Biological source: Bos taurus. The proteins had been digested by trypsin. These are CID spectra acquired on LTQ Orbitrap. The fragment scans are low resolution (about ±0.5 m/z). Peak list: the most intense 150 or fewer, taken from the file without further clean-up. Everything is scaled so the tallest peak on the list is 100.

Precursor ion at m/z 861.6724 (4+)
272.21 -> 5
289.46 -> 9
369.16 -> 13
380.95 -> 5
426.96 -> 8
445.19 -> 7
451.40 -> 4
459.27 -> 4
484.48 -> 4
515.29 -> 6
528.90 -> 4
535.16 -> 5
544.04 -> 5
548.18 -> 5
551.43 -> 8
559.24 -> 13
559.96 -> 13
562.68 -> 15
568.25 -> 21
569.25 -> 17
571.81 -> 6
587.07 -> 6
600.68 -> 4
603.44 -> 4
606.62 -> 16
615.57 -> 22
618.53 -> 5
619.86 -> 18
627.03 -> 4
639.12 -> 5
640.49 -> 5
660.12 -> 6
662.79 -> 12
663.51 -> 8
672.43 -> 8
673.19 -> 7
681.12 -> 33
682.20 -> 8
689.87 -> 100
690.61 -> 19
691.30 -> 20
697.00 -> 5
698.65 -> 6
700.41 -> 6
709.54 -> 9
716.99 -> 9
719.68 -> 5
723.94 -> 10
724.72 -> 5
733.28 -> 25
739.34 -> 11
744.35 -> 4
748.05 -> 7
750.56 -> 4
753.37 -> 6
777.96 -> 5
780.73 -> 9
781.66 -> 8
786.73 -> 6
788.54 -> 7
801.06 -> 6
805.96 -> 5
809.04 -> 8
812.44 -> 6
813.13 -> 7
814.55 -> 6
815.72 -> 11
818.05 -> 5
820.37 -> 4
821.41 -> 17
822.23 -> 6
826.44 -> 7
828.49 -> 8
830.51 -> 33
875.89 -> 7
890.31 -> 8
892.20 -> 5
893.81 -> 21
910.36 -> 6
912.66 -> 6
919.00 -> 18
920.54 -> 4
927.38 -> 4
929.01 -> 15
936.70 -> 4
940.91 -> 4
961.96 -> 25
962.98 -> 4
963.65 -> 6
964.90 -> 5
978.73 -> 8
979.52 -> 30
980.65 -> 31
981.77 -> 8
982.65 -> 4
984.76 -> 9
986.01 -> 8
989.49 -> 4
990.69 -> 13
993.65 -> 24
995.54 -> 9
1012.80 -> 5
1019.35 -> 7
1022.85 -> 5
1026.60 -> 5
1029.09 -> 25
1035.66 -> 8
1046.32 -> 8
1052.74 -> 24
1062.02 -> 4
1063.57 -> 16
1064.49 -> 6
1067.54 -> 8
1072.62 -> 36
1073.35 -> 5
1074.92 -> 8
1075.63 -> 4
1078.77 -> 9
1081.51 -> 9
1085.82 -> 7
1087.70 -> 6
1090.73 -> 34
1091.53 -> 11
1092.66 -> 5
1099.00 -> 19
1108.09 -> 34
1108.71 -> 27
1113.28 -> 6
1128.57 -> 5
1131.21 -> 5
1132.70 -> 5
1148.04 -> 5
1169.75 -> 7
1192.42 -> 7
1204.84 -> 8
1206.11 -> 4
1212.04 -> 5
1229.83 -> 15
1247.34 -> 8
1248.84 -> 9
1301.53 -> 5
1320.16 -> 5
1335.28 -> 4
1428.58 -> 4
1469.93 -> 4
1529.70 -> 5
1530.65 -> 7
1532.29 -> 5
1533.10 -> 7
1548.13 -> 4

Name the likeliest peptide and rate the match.
RGTVEGSVQEVQEEKEAEASAPALQEESSVNR, firm, 99%

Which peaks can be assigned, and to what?
y11^2 = 615.57, b17^3 = 619.86, b18^3 = 662.79, y6 = 691.30, b21^3 = 739.34, y7 = 820.37, b16^2 = 893.81, b17^2 = 929.01, b28^3 = 990.69, b18^2 = 993.65, b19^2 = 1029.09, b30^3 = 1052.74, b20-H2O^2 = 1063.57, b20^2 = 1072.62, b31^3 = 1090.73, b21-H2O^2 = 1099.00, b21^2 = 1108.09, y10 = 1132.70, y11 = 1229.83, b24^2 = 1248.84